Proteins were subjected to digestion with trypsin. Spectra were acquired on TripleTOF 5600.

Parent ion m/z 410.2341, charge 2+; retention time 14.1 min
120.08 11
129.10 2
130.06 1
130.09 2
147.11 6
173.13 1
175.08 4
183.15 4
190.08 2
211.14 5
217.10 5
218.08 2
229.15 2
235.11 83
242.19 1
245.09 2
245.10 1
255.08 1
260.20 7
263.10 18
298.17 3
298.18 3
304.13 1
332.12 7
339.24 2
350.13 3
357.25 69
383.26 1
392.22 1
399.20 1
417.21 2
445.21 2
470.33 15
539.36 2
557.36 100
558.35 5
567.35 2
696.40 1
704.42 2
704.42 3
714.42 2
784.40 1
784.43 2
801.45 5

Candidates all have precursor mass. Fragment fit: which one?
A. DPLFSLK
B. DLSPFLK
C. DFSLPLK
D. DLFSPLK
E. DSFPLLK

Answer: C

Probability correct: 99%
Fragment matches:
mz,ion
557.36,y5
235.11,a2
357.25,y3
263.10,b2
470.33,y4
120.08,immonium F
332.12,b3-H2O
260.20,y2
147.11,y1
211.14,int. LP
183.15,int. LP-CO
350.13,b3
704.42,y6
129.10,y1-H2O
539.36,y5-H2O
130.09,y1-NH3
245.09,b2-H2O
445.21,b4-H2O